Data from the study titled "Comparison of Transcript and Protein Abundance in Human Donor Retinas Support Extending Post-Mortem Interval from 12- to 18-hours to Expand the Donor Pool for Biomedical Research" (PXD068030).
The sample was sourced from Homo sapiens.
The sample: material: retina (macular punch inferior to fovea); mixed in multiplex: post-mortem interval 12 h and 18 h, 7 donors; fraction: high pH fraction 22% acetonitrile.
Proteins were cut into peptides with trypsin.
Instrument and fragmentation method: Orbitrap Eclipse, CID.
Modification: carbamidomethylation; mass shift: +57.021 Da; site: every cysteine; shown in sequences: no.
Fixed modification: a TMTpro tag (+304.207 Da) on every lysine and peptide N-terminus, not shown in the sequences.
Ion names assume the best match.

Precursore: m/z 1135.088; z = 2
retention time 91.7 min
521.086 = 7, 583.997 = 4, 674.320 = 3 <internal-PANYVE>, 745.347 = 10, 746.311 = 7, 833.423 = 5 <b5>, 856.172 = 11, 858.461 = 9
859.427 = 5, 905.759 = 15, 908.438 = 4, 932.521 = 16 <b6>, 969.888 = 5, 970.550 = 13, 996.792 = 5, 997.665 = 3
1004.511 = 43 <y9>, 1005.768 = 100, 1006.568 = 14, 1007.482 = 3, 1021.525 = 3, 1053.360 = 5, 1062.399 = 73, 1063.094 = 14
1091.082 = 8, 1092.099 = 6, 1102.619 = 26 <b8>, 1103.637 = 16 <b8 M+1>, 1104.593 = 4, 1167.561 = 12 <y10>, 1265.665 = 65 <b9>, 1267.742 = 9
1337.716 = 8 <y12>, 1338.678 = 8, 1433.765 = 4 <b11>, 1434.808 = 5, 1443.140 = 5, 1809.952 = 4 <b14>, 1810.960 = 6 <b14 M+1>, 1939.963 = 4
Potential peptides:
- LDN(deam)GQVGLYPANYVEAIQ (confidence 80%)
Precursor neutral mass: 2268.161 Da